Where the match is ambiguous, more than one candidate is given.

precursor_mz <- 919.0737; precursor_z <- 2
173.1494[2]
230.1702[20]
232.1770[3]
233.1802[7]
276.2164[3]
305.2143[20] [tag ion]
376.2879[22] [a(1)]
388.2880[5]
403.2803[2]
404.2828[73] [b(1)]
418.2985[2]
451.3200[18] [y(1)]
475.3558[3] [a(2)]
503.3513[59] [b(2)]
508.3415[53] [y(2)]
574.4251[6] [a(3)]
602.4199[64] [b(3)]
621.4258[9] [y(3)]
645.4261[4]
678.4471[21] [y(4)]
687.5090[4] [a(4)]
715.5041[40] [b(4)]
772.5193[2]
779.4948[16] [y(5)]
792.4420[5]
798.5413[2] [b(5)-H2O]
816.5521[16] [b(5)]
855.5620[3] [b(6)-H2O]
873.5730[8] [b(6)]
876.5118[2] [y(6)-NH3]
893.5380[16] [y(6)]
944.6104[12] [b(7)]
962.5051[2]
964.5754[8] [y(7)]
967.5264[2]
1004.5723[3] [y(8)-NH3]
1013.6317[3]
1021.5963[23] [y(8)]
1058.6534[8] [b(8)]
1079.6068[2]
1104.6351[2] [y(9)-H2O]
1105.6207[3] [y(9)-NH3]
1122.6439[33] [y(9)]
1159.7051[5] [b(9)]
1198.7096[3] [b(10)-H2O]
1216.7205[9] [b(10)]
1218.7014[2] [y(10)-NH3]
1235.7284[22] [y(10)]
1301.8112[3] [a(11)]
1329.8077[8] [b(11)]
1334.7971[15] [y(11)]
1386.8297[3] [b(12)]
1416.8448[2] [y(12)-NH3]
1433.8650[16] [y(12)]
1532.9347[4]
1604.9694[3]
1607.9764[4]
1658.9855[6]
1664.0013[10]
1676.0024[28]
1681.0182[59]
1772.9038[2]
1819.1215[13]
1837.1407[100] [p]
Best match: (tmtpro)-VVVITGANTGIGK(tmtpro) - 99%
Modified residues: a TMTpro tag on the N-terminus and a TMTpro tag on K13
Monoisotopic mass: 1836.1330 Da
Precursor mass error: -0.1 ppm
Intensity explained: 80%
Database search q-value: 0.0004
Taxon: Python bivittatus
Precursor neutral mass: 1836.133 Da
Order not shown by the fragments: none

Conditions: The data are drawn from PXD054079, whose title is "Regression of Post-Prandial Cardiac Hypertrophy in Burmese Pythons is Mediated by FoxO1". Material from Python bivittatus was analysed. Sample details: material: heart ventricle tissue; mixed: pooled feeding timepoints (TMT multiplex). Proteins were cut into peptides with trypsin. Which instrument? Q Exactive HF-X. The peak lists were processed by MaxQuant, which moves fragments of known charge to their 1+ m/z.